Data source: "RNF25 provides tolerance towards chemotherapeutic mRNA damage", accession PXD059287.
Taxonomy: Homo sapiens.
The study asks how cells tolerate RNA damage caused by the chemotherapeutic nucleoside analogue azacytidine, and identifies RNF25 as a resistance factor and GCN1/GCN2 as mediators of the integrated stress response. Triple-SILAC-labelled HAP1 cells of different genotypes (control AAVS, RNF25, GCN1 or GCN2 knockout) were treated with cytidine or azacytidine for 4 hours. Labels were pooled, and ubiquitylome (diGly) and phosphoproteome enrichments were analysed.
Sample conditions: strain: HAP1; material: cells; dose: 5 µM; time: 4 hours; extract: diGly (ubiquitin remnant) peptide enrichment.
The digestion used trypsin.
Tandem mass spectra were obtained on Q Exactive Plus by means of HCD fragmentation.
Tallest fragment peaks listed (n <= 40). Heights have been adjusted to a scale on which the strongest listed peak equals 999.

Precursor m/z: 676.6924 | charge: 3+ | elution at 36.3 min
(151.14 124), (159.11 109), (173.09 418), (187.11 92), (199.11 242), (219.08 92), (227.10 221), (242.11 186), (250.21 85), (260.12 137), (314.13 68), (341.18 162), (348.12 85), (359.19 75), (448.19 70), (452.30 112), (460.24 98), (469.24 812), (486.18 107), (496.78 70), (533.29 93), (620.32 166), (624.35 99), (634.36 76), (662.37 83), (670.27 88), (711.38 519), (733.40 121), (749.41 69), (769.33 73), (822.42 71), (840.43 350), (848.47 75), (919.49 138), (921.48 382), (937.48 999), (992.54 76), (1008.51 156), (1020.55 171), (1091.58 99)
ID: TASVLSK[Label:2H(4)]DDVAPESGDTTVK[Label:2H(4)] - firm, 99%
PTMs: a SILAC label on K7 and a SILAC label on K20 | Elemental formula: C84H134[2H]8N22O35 | Calculated monoisotopic mass: 2027.0510 Da | Share of listed intensity explained: 83% | Measured neutral mass: 2027.055 Da
Marked peaks:
* 151.14 = y1
* 159.11 = int SV-CO
* 173.09 = b2
* 187.11 = int SV
* 199.11 = int PE-CO
* 227.10 = int PE
* 242.11 = b3-H2O
* 250.21 = y2
* 260.12 = b3
* 314.13 = int PES
* 341.18 = b4-H2O
* 359.19 = b4
* 452.30 = y4
* 460.24 = y9-H2O++
* 469.24 = y9++
* 486.18 = int PESGD
* 624.35 = y6
* 711.38 = y7
* 822.42 = y8-H2O
* 840.43 = y8
* 919.49 = y18-H2O++
* 921.48 = b9
* 937.48 = y9
* 1008.51 = y10
* 1020.55 = b10
* 1091.58 = b11